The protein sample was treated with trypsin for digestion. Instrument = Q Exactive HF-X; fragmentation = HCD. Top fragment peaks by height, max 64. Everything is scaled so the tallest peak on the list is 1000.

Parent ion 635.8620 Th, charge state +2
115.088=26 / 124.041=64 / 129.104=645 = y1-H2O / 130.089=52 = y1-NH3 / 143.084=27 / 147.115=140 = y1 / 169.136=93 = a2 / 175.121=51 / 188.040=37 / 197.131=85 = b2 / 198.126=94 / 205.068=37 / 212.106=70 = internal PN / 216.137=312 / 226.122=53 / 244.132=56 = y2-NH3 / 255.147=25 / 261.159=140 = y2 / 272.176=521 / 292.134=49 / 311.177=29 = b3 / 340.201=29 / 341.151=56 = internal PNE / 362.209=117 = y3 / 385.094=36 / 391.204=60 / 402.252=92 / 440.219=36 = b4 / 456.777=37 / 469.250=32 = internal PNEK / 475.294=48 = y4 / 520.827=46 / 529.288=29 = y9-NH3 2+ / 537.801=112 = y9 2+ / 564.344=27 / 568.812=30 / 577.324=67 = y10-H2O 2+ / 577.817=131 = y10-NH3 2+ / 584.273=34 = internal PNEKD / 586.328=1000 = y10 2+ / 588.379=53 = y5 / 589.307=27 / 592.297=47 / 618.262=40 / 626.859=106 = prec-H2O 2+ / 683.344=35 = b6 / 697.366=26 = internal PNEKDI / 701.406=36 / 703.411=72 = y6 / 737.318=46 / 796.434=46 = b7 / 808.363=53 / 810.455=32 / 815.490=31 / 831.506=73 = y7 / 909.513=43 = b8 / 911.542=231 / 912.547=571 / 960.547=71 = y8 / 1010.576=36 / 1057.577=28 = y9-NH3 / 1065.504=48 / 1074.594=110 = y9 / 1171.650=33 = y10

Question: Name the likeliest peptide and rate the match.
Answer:
1) VPNEKDILTNK (prob. 0.99)

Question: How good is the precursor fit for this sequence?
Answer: Theoretical m/z = 635.8537, thus error = +13.0 ppm.

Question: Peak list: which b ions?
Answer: b2, b3, b4, b6, b7 and b8.

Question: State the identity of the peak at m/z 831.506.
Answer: The annotation at m/z 831.506 is y7, which stands for the last 7 residues (KDILTNK), charge 1+.